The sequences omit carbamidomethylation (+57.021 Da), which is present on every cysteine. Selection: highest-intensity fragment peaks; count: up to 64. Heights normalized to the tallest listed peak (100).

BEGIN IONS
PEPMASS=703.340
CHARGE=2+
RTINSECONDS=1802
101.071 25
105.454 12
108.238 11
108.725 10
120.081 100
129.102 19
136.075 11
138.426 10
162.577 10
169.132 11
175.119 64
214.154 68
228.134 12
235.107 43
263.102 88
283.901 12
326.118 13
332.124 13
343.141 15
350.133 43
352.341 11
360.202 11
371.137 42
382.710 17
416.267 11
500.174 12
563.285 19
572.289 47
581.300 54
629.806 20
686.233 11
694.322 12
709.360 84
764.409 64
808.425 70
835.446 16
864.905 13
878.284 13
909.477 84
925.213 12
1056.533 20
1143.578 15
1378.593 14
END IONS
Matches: {"FDSFTVQYKDR": "99%"}
Modified residues: none
Theoretical neutral mass: 1404.6674 Da
Intensity explained: 65%
Observed mass: 1404.665 Da
Peak labels: immonium Q (101.071), immonium F (120.081), immonium Y (136.075), y1 (175.119), internal-VQ (228.134), a2 (235.107), b2 (263.102), b3-18 (332.124), b3 (350.133), y4-18 (563.285), y9^2 (572.289), y4 (581.300), y10^2 (629.806), prec-18^2 (694.322), y5 (709.360), y6 (808.425), y7 (909.477), y8 (1056.533), y9 (1143.578)

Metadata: Organism(s): Homo sapiens. Proteins were digested with trypsin. These spectra were measured on Q Exactive.